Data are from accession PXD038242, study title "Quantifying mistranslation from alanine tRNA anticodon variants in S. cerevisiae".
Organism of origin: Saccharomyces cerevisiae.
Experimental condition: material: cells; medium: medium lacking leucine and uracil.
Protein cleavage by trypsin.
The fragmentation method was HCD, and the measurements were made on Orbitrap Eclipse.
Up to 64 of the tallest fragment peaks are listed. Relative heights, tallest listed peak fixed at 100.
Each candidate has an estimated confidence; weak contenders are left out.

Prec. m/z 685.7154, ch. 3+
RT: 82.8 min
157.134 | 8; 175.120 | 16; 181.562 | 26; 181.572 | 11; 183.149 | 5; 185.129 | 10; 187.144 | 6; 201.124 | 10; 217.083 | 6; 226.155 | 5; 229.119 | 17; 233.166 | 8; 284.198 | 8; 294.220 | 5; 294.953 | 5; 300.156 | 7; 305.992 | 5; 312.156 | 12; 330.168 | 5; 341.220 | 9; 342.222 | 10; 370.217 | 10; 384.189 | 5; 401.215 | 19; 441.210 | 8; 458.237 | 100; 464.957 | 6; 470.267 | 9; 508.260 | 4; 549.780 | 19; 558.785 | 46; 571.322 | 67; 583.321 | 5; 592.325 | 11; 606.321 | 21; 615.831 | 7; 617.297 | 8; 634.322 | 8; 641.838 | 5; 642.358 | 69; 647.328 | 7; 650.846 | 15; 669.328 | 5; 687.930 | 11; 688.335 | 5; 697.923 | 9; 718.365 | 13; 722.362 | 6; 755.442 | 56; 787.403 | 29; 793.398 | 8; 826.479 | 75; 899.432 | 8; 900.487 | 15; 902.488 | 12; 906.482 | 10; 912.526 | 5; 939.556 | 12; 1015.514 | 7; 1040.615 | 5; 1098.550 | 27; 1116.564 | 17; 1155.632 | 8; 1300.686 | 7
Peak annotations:
int. IA-CO 157.13
y1 175.12
int. IA 185.13
a2 201.12
int. DT 217.08
b2 229.12
int. K[+42.0106]L 284.20
b3 300.16
int. LDT-H2O 312.16
int. LDT 330.17
int. K[+42.0106]K[+42.0106] 341.22
y3-NH3 384.19
y3 401.22
y4-NH3 441.21
y4 458.24
b8^2 508.26
b9-H2O^2 549.78
b9^2 558.79
y5 571.32
b10-H2O^2 606.32
b5 617.30
b11-H2O^2 641.84
y6 642.36
b11^2 650.85
y7 755.44
b6 787.40
y8 826.48
b7 900.49
y9 939.56
b8 1015.51
y10 1040.62
b9-H2O 1098.55
b9 1116.56
y11 1155.63
b11 1300.69
Top hit: VEAM[+15.9949]K[+42.0106]K[+42.0106]LDTIALALGPER [85%] / something unlisted [15%]
Formula: C90H155N23O29S
Monoisotopic mass: 2054.1082 Da
Mass error: +7.9 ppm
Matched intensity: 76%
Source protein: Protein phosphatase PP2A regulatory subunit A (TPD3, P31383)
Location: 55-72
Species: Saccharomyces cerevisiae
Observed mass: 2054.124 Da
Order not fixed by the main ion series: V1-E2, M4-K5, P16-E17